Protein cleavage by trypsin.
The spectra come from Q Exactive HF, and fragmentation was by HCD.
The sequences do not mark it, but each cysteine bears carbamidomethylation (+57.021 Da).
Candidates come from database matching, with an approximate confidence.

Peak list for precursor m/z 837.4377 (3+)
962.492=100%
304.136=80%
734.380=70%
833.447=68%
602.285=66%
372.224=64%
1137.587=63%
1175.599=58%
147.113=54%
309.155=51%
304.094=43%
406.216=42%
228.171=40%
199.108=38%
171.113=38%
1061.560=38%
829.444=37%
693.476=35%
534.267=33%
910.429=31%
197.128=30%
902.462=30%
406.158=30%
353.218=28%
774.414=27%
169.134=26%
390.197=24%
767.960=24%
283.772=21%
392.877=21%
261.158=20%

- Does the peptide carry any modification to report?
  No modification to report.

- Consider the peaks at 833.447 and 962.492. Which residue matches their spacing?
  The observed gap, 129.045, agrees with the residue mass of glutamate (E), 129.043.

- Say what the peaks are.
  147.113 y1+, 169.134 int PV-CO, 171.113 int PT-CO, 197.128 int PV, 199.108 int PT, 228.171 b2+, 309.155 int PPN, 406.158 int FEE, 406.216 y3+, 534.267 y4+, 734.380 y6+, 829.444 b7+, 833.447 y7+, 962.492 y8+, 1061.560 y9+, 1137.587 b10+, 1175.599 y10+

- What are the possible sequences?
  VKPVFEEPPNPTNVEVSLQQMK (secure)

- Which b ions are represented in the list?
  b2, b7 and b10.

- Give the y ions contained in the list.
  y1, y3, y4, y6, y7, y8, y9 and y10.

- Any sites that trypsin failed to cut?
  None present.